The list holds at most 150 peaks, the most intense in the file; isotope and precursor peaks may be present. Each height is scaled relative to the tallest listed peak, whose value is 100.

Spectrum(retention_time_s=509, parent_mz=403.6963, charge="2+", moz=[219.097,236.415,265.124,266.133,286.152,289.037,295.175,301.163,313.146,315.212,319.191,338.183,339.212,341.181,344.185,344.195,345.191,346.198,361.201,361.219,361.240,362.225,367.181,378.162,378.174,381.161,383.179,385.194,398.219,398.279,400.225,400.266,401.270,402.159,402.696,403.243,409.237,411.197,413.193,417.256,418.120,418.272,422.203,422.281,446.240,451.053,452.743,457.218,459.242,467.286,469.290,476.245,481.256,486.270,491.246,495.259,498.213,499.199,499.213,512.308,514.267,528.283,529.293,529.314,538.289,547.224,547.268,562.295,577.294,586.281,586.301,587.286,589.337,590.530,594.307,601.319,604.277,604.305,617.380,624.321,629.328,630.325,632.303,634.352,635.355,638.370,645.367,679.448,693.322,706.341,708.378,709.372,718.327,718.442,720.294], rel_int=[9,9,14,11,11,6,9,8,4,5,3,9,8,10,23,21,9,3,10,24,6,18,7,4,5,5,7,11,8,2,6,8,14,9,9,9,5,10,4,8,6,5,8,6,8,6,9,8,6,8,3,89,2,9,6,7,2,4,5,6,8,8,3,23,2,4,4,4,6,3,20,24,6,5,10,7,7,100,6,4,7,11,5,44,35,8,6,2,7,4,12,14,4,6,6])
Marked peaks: y3-NH3 at 344.20, y3 at 361.22, y4 at 476.25, y5-H2O at 586.30, y5-NH3 at 587.29, y5 at 604.31, y6-NH3 at 718.33
First choice: AMQDSVR, 95%
Modifications: none; Chemical formula: C31H55N11O12S; Mass error: +3.5 ppm; Share of listed intensity explained: 29%; Bonds covered: 3 of 6; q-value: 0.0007; Source protein: PepF, oligoendopeptidase F (pepF, Q57A02); Residues: 56-62

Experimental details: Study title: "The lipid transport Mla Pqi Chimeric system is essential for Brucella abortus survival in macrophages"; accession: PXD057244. This one is from Brucella abortus. Experimental condition: material: cell lysate; extract: Strep-tag affinity pull-down of MpcA (MagStrep XT beads). The protein sample was treated with trypsin for digestion. Which instrument? timsTOF Pro.